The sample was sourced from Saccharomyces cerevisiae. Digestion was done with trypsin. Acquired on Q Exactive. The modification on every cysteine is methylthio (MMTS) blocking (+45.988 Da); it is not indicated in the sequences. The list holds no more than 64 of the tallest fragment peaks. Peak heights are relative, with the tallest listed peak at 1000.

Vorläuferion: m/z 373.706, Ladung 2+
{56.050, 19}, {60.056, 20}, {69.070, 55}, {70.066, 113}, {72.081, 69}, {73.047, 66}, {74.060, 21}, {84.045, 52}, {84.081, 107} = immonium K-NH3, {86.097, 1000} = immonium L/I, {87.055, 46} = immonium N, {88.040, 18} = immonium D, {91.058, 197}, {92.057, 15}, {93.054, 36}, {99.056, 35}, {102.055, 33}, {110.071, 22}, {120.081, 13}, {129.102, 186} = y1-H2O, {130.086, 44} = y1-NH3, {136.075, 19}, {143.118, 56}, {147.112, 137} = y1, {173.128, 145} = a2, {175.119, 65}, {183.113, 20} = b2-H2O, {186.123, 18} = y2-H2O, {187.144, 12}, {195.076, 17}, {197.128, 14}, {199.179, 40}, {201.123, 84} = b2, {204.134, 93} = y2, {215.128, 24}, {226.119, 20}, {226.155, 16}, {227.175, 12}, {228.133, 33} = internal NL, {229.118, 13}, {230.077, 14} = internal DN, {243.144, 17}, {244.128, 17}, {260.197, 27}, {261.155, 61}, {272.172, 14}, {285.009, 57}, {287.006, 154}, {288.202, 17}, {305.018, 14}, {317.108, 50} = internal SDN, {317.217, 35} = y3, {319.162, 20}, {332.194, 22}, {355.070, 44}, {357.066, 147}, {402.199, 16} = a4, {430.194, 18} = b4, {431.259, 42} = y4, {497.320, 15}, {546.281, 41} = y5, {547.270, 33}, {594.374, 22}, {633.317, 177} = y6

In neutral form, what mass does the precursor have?
The expression (m/z − 1.00728) × 2 evaluates to 745.397 Da.

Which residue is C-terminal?
K (lysine).

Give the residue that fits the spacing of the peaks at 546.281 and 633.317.
The difference is 87.036, which corresponds to serine (S), residue mass 87.032.

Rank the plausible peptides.
ISDNLGK (firm, 99%)

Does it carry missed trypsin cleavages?
No missed cleavages.

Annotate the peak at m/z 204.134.
The ion y2 gives the peak at m/z 204.134; it corresponds to the last 2 residues (GK), charge 1+.

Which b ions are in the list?
b2 and b4.